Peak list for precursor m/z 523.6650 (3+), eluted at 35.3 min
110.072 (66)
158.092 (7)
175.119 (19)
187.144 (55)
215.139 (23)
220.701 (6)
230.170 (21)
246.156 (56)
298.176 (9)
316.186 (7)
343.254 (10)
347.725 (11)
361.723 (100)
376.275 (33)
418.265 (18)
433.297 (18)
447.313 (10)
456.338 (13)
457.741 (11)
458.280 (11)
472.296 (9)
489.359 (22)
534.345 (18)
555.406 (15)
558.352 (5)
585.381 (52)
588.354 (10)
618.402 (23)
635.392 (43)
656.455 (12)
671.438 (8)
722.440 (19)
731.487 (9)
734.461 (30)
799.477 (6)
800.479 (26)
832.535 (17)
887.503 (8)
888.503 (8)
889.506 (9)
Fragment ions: y1 376.275 | y2 433.297 | y3 534.345 | y4 635.392 | y5 734.461 | b2 472.296 | b3 585.381 | b4 722.440 | b4^2 361.723 | b5^2 418.265 | b9-18^2 588.354 | imm(H) 110.072 | whole tag 230.170
Plausible peptides:
1) (tmt)-EIIHIVTTGK(tmt) | 95%
Calculated monoisotopic mass: 1567.9703 Da; Precursor mass error: +1.8 ppm

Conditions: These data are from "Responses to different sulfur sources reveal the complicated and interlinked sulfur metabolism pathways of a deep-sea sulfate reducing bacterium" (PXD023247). Sample from Oceanidesulfovibrio marinus. Recorded for this sample: run type: fraction series; strain: CS1; material: cells. Enzyme used for proteolysis: trypsin. The instrument was Q Exactive Plus, and the fragmentation method was HCD.